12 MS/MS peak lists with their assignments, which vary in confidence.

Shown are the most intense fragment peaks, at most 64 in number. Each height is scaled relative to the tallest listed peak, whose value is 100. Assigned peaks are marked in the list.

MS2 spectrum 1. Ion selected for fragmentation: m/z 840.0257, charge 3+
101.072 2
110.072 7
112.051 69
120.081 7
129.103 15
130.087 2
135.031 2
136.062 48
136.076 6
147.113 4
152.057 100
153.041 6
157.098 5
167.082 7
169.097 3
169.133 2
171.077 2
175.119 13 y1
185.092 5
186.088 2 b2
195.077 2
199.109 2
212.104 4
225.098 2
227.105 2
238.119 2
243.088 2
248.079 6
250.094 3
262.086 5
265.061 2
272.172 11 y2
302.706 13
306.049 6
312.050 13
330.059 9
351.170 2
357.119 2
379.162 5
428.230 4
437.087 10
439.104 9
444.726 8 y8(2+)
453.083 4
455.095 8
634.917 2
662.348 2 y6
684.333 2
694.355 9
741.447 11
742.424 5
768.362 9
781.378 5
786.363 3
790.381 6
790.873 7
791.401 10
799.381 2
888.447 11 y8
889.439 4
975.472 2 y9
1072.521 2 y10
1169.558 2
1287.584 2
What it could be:
1. ANTSLDM[Oxidation]ASSTS[Phospho]PSPSPESTTTPR [40%]
2. ANTSLDM[Oxidation]ASSTSPS[Phospho]PSPESTTTPR [30%]
3. ANTSLDM[Oxidation]ASST[Phospho]SPSPSPESTTTPR [5%]
4. anything else [25%]
Positional isomers that this scan does not fully resolve.

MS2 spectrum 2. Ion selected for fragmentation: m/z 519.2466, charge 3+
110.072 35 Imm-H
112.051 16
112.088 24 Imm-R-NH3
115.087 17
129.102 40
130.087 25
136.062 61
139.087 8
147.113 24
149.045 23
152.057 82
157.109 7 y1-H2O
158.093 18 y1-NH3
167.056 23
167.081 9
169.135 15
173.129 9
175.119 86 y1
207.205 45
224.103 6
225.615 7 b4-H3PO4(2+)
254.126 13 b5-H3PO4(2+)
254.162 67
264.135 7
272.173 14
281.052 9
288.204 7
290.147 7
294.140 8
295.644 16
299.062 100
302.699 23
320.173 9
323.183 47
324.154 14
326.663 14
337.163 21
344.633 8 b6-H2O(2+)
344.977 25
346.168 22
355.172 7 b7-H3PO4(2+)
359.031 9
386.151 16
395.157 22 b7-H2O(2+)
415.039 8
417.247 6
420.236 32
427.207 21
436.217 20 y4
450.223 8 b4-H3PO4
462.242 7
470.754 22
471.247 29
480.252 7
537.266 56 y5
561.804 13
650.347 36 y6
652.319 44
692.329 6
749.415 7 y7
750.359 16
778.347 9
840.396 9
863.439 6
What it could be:
1. RSS[Phospho]HGTTVITSSSR [50%]
2. RS[Phospho]SHGTTVITSSSR [45%]
Positional isomers that this scan does not fully resolve.

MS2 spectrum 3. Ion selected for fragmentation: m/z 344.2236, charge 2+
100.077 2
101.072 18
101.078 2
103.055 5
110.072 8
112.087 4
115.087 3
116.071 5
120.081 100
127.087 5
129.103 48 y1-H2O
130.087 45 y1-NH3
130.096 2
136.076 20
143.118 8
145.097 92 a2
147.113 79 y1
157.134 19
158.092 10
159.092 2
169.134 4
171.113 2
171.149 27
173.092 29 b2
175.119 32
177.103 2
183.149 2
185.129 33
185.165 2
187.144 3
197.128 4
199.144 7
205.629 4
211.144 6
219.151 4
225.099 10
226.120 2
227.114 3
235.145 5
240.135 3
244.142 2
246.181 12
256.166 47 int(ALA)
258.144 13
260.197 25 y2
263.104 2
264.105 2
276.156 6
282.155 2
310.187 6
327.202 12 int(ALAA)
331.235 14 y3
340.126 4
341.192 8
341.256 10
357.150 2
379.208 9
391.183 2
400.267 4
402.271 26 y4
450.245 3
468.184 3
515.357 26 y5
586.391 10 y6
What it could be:
1. TALAAIK [99%]
Modified residues: none

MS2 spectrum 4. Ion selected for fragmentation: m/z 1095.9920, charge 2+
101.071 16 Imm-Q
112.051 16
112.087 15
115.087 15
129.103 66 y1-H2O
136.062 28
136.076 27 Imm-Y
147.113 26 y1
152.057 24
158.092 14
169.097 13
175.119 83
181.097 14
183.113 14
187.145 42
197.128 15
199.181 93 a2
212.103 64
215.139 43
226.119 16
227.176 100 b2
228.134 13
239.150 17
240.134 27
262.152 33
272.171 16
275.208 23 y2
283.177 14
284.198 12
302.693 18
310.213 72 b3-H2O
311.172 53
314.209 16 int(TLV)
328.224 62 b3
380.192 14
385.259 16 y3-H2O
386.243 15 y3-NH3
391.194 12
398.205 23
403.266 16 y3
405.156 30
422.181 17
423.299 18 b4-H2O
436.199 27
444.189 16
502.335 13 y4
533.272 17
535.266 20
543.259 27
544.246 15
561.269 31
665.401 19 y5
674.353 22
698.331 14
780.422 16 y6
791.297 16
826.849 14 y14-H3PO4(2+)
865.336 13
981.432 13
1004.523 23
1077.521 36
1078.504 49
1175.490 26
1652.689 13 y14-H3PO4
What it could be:
1. IITLVS[Phospho]DDEDDDDYVQKK [99%]
Modified residues: phosphorylation on S6

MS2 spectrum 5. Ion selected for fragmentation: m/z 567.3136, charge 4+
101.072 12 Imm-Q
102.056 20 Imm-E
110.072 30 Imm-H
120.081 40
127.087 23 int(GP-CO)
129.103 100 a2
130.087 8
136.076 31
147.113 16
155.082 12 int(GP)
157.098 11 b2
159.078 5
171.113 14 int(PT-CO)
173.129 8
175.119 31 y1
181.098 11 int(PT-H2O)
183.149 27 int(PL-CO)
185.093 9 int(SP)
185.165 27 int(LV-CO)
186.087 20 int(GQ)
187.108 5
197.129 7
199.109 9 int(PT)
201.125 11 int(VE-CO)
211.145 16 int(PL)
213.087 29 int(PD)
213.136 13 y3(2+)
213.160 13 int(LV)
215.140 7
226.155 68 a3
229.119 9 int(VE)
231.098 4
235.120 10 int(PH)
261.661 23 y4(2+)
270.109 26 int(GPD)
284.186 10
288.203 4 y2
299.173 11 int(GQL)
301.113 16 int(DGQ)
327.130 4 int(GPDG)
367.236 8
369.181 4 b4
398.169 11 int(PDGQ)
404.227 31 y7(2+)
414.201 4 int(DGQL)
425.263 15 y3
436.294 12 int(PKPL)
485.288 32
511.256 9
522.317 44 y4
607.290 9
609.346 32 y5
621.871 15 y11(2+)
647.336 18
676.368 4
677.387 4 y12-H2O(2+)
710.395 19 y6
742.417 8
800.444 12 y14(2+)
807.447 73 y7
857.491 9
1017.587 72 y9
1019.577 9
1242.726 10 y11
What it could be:
1. VGPDGQLVEEPKPLPTSPHLR [99%]
Modified residues: none

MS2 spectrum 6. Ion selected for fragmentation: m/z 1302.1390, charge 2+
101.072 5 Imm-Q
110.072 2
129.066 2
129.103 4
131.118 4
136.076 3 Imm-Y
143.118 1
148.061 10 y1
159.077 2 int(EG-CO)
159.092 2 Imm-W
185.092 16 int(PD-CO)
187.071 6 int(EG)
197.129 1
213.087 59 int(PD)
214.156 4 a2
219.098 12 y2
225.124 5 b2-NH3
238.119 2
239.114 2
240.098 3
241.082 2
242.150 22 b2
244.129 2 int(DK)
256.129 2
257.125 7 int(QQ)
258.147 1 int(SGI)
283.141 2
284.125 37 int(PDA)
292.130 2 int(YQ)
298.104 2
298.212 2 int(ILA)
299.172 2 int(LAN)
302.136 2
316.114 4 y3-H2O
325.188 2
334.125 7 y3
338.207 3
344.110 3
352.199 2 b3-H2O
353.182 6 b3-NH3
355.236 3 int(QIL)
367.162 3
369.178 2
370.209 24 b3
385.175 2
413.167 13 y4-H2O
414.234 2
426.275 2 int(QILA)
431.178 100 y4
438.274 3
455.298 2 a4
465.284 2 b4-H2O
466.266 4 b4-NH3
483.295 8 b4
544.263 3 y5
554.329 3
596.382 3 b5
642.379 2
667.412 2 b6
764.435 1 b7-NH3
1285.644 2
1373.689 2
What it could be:
1. IQQILANWDKYQEEGVSGIPDAE [90%]
Modified residues: none

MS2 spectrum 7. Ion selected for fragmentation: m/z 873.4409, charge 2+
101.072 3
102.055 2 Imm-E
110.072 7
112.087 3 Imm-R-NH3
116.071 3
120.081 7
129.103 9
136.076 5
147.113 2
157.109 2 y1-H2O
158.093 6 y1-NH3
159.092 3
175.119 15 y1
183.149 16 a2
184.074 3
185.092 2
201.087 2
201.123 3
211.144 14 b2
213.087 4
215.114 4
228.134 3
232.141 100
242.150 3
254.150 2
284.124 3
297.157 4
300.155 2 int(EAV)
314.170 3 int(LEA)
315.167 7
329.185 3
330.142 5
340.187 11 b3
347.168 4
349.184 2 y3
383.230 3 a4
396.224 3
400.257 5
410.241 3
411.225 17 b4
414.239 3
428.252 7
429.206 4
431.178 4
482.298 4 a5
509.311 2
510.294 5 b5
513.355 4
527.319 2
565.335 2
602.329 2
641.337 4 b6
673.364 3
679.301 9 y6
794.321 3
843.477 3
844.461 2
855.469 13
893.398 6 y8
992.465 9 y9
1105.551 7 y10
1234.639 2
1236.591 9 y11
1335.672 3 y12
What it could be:
1. PLEAVMIVVDNSESSR [99%]
Modified residues: none

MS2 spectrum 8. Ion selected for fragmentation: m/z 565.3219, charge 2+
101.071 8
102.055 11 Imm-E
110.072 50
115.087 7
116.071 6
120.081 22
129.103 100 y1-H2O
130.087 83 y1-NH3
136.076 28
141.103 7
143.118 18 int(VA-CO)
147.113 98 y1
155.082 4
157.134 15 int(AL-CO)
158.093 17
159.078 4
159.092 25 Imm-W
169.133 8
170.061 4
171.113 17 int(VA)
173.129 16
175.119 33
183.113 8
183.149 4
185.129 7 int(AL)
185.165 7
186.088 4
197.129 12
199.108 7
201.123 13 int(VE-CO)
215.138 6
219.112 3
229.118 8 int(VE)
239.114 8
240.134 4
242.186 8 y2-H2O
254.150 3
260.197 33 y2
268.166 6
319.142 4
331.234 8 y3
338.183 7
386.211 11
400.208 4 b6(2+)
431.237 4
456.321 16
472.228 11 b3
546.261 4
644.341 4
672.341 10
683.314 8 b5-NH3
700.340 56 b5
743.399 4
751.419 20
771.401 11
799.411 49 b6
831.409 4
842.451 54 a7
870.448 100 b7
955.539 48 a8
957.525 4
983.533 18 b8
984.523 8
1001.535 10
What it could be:
1. WERVEVALK [99%]
Modified residues: none

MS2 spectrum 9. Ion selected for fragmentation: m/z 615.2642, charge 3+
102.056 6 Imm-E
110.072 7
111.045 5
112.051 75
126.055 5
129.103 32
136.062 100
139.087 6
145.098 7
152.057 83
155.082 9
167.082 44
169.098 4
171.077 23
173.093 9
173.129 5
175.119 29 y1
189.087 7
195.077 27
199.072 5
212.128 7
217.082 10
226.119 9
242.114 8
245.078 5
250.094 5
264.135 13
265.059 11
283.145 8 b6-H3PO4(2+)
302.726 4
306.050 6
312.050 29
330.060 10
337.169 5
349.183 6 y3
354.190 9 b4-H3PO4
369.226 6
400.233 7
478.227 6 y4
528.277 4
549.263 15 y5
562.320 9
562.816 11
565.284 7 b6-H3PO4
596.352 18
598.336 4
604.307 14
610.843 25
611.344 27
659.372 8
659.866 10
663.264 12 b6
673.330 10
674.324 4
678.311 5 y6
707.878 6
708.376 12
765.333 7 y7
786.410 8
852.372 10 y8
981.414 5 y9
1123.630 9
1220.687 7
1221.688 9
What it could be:
1. RAGS[Phospho]PNLSESSEAESSR [90%]
Modified residues: phosphorylation on S4

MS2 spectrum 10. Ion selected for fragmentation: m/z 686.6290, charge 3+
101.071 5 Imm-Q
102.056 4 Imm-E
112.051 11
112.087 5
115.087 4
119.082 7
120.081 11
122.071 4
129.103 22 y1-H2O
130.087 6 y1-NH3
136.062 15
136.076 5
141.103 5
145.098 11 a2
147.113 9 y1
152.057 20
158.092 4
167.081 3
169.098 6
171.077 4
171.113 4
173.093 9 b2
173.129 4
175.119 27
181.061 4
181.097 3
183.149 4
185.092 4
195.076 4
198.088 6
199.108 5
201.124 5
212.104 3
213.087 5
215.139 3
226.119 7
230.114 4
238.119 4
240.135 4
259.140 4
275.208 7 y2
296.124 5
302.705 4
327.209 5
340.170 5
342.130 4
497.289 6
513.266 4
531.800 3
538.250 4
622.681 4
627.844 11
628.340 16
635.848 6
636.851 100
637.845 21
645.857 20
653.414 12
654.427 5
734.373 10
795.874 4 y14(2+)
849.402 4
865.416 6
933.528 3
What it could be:
1. TAS[Phospho]QPAAEDKMDIDDDKK [55%]
2. anything else [45%]

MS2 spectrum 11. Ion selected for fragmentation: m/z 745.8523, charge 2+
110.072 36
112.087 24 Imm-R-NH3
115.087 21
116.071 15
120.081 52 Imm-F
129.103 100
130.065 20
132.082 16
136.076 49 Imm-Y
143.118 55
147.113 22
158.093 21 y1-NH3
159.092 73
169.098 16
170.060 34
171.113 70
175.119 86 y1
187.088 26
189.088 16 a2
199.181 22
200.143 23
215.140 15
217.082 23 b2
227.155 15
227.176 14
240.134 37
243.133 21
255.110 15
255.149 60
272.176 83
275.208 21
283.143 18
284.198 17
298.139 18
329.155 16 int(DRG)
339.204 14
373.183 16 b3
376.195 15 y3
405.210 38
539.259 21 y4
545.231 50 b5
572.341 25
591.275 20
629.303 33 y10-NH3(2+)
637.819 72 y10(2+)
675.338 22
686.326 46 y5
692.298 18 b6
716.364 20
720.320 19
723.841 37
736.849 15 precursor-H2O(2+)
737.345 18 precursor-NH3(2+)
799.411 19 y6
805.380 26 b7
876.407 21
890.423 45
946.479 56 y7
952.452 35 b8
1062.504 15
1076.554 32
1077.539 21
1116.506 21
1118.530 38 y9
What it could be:
1. TDRGDFIFYSNR [99%]
Modified residues: none

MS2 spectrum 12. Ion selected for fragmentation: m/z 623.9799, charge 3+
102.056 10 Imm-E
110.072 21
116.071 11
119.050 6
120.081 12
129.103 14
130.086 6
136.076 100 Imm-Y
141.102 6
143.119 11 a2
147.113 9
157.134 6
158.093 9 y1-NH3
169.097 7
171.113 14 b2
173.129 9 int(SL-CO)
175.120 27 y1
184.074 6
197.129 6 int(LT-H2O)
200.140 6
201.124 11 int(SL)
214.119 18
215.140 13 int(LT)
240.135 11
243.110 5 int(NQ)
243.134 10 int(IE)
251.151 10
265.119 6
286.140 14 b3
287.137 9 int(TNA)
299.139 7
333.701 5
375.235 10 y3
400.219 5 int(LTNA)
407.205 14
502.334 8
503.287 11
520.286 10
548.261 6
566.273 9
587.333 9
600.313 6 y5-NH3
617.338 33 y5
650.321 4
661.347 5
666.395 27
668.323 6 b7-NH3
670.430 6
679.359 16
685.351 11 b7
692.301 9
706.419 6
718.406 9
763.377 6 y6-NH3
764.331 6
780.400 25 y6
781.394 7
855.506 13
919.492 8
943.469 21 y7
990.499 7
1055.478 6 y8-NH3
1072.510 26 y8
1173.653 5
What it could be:
1. LGDLTNAIEYYNQSLR [99%]
Modified residues: none

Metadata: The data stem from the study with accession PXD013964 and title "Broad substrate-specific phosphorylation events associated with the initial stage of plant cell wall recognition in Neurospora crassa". The sample derives from Neurospora crassa. Proteolysis: trypsin. Data were collected on Q Exactive.